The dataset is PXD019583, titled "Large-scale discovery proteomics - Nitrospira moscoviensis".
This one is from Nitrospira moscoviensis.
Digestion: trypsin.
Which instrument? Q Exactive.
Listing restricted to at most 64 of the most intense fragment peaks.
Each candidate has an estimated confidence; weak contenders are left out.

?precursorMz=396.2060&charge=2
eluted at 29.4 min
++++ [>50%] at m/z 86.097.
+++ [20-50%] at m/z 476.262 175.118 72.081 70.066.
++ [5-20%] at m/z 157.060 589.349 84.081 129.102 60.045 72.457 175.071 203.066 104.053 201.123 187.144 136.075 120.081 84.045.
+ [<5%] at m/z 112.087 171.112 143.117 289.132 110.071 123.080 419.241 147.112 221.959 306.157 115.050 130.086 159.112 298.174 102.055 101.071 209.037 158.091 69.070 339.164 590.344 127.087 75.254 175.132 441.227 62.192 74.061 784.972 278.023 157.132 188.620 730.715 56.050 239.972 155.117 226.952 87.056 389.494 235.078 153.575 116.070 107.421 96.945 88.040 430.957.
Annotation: {"Imm-L/I": 86.097, "y4": 476.262, "y1": 175.118, "y5": 589.349, "a1": 60.045, "a2": 175.071, "b2": 203.066, "Imm-M": 104.053, "Imm-R-NH3": 112.087, "internal IG": 171.112, "internal IG-CO": 143.117, "y2-NH3": 289.132, "y3": 419.241, "y2": 306.157, "y1-NH3": 158.091, "Imm-D": 88.040}
Plausible peptides:
1) SDIGLMR (99%)
Calculated monoisotopic mass: 790.4007 Da | Precursor error: -4.1 ppm | Matched intensity: 52% | Protein: PPM-type phosphatase domain-containing protein (NITMOv2_1451, A0A0K2GAA2) | Location: 10-16 | Organism: Nitrospira moscoviensis